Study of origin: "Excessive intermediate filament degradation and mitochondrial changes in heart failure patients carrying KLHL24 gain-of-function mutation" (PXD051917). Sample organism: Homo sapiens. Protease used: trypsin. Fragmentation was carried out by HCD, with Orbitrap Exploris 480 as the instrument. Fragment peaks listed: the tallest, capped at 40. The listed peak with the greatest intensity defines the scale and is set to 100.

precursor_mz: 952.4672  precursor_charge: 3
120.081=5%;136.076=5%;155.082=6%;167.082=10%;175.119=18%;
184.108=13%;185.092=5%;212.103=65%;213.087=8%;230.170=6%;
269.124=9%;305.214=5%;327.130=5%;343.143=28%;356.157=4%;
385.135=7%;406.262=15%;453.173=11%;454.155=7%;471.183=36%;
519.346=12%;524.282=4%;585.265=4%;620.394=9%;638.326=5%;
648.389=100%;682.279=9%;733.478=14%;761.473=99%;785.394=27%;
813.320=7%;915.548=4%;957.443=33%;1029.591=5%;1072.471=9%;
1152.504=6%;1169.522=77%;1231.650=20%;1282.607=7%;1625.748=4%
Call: [+304.2071]-TLEIPGNSDPNMIPDGDFNSYVR (very strong)
Formula: C118[13C]7H192N30[15N]2O42S | Theoretical neutral mass: 2854.3768 Da | Precursor error: +1.0 ppm | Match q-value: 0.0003 | Neutral mass: 2854.380 Da | Order taken from the database: P5-G6, S8-D9, P10-M12, G16-D17, S20-V22
Fragment ions: 120.081: imm(F) | 136.076: imm(Y) | 155.082: int. PG | 175.119: y1 | 184.108: int. PN-CO | 185.092: int. DP-CO | 212.103: int. PN | 213.087: int. DP | 269.124: int. PGN | 305.214: intact tag | 327.130: int. DPN | 343.143: int. PNM | 356.157: int. PGNS | 385.135: int. PDGD | 406.262: b1 | 471.183: int. PGNSD | 519.346: b2 | 524.282: y4 | 585.265: y10(2+) | 620.394: a3 | 638.326: y5 | 648.389: b3 | 733.478: a4 | 761.473: b4 | 785.394: y6 | 915.548: b6 | 957.443: y8 | 1029.591: b7 | 1072.471: y9 | 1152.504: y10-NH3 | 1169.522: y10 | 1231.650: b9 | 1282.607: y11